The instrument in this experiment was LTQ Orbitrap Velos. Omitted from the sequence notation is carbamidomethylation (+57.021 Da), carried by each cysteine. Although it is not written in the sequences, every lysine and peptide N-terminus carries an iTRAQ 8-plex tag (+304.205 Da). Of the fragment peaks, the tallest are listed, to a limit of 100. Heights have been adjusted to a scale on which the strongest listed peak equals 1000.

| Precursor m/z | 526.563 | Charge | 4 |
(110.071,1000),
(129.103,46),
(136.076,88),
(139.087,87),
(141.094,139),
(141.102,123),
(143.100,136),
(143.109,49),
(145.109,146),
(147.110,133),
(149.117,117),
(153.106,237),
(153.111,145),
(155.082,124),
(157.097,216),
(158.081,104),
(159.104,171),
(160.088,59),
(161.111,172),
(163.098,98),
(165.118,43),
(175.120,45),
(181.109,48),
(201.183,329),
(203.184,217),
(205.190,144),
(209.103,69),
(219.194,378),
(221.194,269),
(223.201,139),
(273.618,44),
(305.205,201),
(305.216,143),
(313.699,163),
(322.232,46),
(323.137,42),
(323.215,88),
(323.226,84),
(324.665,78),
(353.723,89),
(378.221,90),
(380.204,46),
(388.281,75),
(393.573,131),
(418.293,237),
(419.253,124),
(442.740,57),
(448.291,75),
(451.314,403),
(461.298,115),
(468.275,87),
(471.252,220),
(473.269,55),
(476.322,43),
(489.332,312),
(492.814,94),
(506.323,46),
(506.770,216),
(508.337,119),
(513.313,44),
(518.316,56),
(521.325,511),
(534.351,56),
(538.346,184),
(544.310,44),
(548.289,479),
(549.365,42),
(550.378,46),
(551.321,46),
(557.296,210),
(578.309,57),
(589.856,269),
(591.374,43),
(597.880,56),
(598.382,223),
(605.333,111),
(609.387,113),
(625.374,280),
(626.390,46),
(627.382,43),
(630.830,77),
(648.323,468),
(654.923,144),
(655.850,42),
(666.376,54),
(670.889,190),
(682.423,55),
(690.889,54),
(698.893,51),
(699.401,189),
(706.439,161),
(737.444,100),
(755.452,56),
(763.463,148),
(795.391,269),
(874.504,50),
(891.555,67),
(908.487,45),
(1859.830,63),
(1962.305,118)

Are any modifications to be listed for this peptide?
No modifications to list.

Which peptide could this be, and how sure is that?
1. NNDFLKGPASK, confident, 99%

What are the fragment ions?
ion	m/z
y(1)+	451.314
y(2)+	538.346
y(3)+	609.387
y(4)+	706.439
y(4)++	353.723
y(5)+	763.463
y(6)++	598.382
y(7)++	654.923
b(1)+	419.253
b(3)+	648.323
b(4)+	795.391
b(5)+	908.487
b(6)++	670.889
b(7)++	699.401
y(2)-NH3+	521.325
y(3)-H2O+	591.374
b(7)-NH3++	690.889
tag ion	305.216

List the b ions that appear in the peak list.
b1, b3, b4, b5, b6 and b7.

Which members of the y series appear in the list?
y1, y2, y3, y4, y5, y6 and y7.